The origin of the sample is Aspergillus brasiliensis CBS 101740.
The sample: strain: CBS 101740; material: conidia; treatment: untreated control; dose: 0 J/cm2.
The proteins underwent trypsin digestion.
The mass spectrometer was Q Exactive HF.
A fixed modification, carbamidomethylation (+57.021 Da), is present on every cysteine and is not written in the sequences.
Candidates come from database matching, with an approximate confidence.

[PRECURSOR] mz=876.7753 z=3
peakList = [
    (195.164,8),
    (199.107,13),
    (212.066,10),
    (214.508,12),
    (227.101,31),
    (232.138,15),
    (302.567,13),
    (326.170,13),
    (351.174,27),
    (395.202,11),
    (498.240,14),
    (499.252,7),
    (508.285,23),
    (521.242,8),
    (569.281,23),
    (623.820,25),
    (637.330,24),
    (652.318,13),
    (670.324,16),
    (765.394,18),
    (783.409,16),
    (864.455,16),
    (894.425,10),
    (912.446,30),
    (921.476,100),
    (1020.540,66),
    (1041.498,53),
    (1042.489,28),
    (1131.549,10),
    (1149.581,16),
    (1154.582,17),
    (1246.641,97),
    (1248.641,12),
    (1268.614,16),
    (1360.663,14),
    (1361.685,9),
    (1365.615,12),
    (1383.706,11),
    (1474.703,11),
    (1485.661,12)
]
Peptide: NVHFATLEEINNPEVGNLELYGR [very strong, 99%]
Elemental formula: C116H178N32O38; Precursor error: +2.3 ppm; Cleavages seen: 18 of 22; Taxon: Aspergillus brasiliensis; Measured neutral mass: 2627.304 Da; Order not fixed by the main ion series: N1-H3, N17-L18, G22-R23
Ion assignments:
- int. PE-CO, 199.11
- int. PE, 227.10
- y2, 232.14
- int. PEV, 326.17
- b3, 351.17
- y3, 395.20
- b4, 498.24
- y4, 508.29
- b9^2+, 521.24
- b5, 569.28
- y11^2+, 623.82
- y5, 637.33
- b6-H2O, 652.32
- b6, 670.32
- b7-H2O, 765.39
- b7, 783.41
- y7, 864.46
- b8-H2O, 894.43
- b8, 912.45
- y8, 921.48
- y9, 1020.54
- b9, 1041.50
- y10-H2O, 1131.55
- y10, 1149.58
- b10, 1154.58
- y11, 1246.64
- y22-H2O^2+, 1248.64
- b11, 1268.61
- y12, 1360.66
- b12-NH3, 1365.62
- y13, 1474.70